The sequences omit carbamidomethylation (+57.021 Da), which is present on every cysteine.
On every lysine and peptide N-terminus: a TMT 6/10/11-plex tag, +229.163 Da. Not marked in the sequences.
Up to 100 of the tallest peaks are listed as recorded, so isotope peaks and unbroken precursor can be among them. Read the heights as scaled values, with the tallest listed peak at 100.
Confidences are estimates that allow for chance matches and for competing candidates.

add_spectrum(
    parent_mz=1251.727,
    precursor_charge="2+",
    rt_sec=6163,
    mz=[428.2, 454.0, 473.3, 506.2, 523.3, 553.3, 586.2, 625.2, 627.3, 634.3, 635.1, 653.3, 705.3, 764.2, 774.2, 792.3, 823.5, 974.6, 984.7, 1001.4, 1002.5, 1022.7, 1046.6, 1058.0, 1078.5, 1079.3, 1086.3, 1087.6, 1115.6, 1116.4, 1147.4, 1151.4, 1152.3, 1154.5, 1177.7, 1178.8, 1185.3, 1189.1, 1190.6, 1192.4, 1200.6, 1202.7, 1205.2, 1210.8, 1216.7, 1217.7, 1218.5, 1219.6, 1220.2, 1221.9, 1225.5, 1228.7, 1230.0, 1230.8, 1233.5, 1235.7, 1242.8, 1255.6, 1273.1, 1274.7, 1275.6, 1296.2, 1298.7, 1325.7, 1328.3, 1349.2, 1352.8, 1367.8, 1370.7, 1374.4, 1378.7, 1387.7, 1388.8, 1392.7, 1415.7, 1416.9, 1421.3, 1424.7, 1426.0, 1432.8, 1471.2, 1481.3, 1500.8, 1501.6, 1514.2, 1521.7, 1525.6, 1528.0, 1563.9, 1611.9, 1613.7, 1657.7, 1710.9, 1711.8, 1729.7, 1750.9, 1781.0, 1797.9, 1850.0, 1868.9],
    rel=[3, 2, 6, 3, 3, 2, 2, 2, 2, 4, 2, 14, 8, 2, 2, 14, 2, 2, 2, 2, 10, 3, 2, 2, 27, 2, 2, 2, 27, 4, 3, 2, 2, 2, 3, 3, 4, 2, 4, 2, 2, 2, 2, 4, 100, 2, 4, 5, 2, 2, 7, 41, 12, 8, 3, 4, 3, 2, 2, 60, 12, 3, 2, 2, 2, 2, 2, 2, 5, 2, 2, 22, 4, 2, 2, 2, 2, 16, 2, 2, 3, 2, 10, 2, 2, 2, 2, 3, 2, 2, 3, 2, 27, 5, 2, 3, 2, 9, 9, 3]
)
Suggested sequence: EFQASPLLLPVPTQVPQPVGR (high, 99%)
PTMs: only the fixed ones | Elemental formula: C113[13C]4H189N28[15N]O31 | Calculated mass: 2501.4209 Da | Intensity explained: 56% | Protein match: Coiled-coil domain-containing protein 22 (CCDC22, O60826) | Species: Homo sapiens | Neutral mass: 2501.439 Da
Fragment ions: 428.2 (y_4); 653.3 (y_6); 1078.5 (y_10); 1177.7 (y_11); 1274.7 (y_12); 1387.7 (y_13); 1500.8 (y_14); 1710.9 (y_16); 1797.9 (y_17); 506.2 (b_2); 634.3 (b_3); 705.3 (b_4); 792.3 (b_5); 1002.5 (b_7); 1115.6 (b_8); 1228.7 (b_9); 1325.7 (b_10); 1424.7 (b_11); 1750.9 (b_14); 1850.0 (b_15); 1370.7 (y_13-NH3); 1087.6 (a_8); 1200.6 (a_9); 1242.8 (prec-H2O²⁺); 635.1 (b_3 M+1); 1079.3 (y_10 M+1); 1116.4 (b_8 M+1); 1275.6 (y_12 M+1); 1388.8 (y_13 M+1); 1501.6 (y_14 M+1); 1711.8 (y_16 M+1)

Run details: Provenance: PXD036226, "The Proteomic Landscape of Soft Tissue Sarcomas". The sample was prepared from Homo sapiens. Sample conditions: material: formalin-fixed paraffin-embedded tumour tissue; clinical group: soft tissue sarcoma; mixed: 10 sarcoma patient samples plus pooled reference; fraction: high-pH fraction 05. Proteins were proteolysed with trypsin. Acquisition details: instrument Orbitrap Fusion Lumos, fragmentation CID. Fragment m/z values are accurate only to about 0.5.